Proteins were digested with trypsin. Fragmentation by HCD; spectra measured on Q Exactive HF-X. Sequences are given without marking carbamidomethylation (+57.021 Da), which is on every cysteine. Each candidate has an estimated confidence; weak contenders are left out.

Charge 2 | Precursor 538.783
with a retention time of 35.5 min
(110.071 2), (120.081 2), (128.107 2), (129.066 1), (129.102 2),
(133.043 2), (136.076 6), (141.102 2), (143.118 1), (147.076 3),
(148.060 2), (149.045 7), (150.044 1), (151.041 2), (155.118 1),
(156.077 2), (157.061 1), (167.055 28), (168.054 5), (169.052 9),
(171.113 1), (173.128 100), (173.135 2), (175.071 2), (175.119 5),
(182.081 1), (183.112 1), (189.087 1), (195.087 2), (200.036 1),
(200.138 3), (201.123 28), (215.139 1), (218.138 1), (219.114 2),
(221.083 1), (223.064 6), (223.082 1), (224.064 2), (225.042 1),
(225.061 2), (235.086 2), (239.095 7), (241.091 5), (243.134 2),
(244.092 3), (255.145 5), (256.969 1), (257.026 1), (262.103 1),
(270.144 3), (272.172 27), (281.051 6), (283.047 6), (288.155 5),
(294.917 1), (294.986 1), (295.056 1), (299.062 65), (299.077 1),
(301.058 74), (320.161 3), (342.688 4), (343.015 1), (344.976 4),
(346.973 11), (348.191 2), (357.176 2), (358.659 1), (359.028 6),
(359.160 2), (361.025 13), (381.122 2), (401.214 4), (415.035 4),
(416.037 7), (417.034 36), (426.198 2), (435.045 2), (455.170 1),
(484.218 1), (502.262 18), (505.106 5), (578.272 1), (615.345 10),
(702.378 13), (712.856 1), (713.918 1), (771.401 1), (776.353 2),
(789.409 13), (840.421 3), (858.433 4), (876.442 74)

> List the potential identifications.
#1 SISSSITEPR - 0.99

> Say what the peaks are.
mz,ion
173.13,a2+
876.44,y8+
201.12,b2+
272.17,y2+
502.26,y4+
702.38,y6+
789.41,y7+
615.35,y5+
288.16,b3+
255.15,y2-NH3+
175.12,y1+
858.43,y8-H2O+
342.69,y6-H2O++
401.21,y3+
244.09,internal SSS-H2O
270.14,b3-H2O+
147.08,internal SS-CO
357.18,b4-H2O+
175.07,internal SS
215.14,internal IT
771.40,y7-H2O+
157.06,internal SS-H2O
183.11,b2-H2O+
262.10,internal SSS

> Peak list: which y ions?
y1, y2, y3, y4, y5, y6, y7 and y8.

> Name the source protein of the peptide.
mannose-1-phosphate guanylyltransferase (A0A0F7SRK3), residues 380 to 389.